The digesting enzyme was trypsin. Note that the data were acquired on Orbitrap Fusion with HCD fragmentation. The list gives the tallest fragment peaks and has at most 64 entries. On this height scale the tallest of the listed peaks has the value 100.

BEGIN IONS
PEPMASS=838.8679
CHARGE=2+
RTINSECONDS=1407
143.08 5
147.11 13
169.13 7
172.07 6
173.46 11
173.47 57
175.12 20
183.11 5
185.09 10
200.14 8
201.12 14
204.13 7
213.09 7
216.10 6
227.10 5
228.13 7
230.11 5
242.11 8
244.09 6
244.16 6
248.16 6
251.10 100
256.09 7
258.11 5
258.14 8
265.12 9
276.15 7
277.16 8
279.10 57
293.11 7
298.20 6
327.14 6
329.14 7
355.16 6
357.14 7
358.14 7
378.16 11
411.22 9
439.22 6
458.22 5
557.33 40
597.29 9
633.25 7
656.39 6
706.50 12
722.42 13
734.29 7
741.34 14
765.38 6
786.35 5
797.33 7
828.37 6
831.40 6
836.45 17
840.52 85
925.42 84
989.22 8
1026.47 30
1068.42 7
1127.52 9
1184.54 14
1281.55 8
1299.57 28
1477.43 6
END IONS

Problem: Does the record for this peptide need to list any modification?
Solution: No modification to report.

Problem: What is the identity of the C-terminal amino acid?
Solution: That is lysine (K).

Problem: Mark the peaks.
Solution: 147.11 -> y1, 242.11 -> int PSG, 251.10 -> a2, 258.14 -> y2-18, 276.15 -> y2, 279.10 -> b2, 378.16 -> b3, 439.22 -> y3, 597.29 -> y5, 1127.52 -> y11, 1184.54 -> y12, 1281.55 -> y13-18, 1299.57 -> y13

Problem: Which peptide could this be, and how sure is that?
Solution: DYVDGSTPSGTSAYEK (90%) or DYVDGTSPSGTSAYEK (10%)

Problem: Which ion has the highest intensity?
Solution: For m/z 251.10, the assignment is a2: the first 2 residues (DY), charge 1+, minus CO.

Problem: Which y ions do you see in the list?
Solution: y1, y2, y3, y5, y11, y12 and y13.

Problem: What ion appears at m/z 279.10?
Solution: The peak at m/z 279.10 is the ion b2, which here means the first 2 residues (DY), charge 1+.

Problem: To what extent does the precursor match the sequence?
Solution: Referenced to the computed m/z of 838.8679, the error is 0.0 ppm.